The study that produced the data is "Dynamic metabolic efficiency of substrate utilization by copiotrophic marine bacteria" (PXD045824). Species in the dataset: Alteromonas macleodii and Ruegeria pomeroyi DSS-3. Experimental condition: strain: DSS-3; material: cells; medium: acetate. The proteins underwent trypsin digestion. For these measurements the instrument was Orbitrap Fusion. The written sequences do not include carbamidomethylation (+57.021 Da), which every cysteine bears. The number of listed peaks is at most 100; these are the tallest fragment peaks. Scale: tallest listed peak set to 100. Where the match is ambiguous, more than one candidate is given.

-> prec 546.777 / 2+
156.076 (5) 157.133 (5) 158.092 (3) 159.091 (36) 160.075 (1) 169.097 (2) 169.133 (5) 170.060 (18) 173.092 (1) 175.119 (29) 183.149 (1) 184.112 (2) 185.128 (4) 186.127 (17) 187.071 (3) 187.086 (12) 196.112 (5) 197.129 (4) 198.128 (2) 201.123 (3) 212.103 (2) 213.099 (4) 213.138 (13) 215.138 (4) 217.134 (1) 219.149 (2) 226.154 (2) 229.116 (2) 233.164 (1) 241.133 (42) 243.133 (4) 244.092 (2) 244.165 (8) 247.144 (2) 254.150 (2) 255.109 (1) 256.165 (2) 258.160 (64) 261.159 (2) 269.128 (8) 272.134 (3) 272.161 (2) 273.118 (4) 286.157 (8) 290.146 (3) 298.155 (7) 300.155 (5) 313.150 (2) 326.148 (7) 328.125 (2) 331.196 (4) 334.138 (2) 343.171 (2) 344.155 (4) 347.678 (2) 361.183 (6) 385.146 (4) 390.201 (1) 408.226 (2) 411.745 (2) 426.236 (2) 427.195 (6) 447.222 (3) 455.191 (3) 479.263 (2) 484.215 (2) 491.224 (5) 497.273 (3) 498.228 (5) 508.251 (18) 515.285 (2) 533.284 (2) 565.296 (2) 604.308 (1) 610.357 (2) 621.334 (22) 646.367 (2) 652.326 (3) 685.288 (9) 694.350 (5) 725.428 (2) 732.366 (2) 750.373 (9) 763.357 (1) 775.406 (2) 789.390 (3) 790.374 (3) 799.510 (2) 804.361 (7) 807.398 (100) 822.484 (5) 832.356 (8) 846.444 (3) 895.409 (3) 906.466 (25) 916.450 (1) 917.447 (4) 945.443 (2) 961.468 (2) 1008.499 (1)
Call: WVGEIFADR - 99%
Molecular formula: C51H73N13O14
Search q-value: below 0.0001
Source protein: 5-oxoprolinase subunit A (pxpA, Q5LMA4)
Location: 161-169
Precursor neutral mass: 1091.539 Da
Order not shown by the fragments: none
Peak labels: 158.092: y1-NH3+, 159.091: Imm-W, 175.119: y1+, 187.071: int GE, 215.138: int EI-CO, 233.164: int IF-CO, 243.133: int EI, 258.160: a2+, 261.159: int IF, 272.134: y2-H2O+, 273.118: y2-NH3+, 286.157: b2+, 290.146: y2+, 300.155: int GEI, 334.138: int FAD, 343.171: y3-H2O+, 344.155: y3-NH3+, 361.183: y3+, 390.201: int EIF, 447.222: int GEIF, 491.224: y4-NH3+, 508.251: y4+, 604.308: y5-NH3+, 621.334: y5+, 732.366: b6+, 750.373: y6+, 789.390: y7-H2O+, 790.374: y7-NH3+, 807.398: y7+, 906.466: y8+